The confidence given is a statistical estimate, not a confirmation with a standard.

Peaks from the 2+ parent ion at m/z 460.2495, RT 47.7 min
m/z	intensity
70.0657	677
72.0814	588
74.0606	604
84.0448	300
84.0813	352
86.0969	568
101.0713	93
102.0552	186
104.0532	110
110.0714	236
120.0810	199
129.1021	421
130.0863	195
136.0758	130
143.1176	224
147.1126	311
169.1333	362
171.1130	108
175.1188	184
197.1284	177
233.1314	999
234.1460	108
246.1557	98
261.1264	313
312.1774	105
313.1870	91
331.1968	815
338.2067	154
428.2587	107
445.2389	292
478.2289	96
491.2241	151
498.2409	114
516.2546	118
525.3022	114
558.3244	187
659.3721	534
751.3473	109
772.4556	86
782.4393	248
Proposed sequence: M[Oxidation]LTINPSK (99%)
Mods: oxidation on M1; Share of listed intensity explained: 64%; Source protein: Calcium/calmodulin-dependent protein kinase type II subunit alpha (Camk2a, P11798); Protein's organism: Mus musculus
Peak annotations:
70.0657	677	P immonium
72.0814	588	?
74.0606	604	T immonium
84.0448	300	?
84.0813	352	K-NH3 immonium
86.0969	568	L/I immonium
101.0713	93	?
102.0552	186	?
104.0532	110	M immonium
110.0714	236	?
120.0810	199	?
129.1021	421	y1-H2O+
130.0863	195	y1-NH3+
136.0758	130	?
143.1176	224	?
147.1126	311	y1+
169.1333	362	?
171.1130	108	?
175.1188	184	?
197.1284	177	b2-CH4SO+
233.1314	999	a2+
234.1460	108	y2+
246.1557	98	?
261.1264	313	b2+
312.1774	105	?
313.1870	91	y3-H2O+
331.1968	815	y3+
338.2067	154	?
428.2587	107	?
445.2389	292	y4+
478.2289	96	?
491.2241	151	?
498.2409	114	?
516.2546	118	?
525.3022	114	b5-CH4SO+
558.3244	187	y5+
659.3721	534	y6+
751.3473	109	?
772.4556	86	y7+
782.4393	248	?

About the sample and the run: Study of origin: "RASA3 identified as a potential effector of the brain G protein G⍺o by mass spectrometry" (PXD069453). Sample: Mus musculus. Experimental condition: material: whole brain lysate immunoprecipitate; treatment: control IgG IP; extract: gel plug in-gel tryptic digest. Proteins were digested with trypsin. Measurements were performed with Q Exactive Plus as the instrument.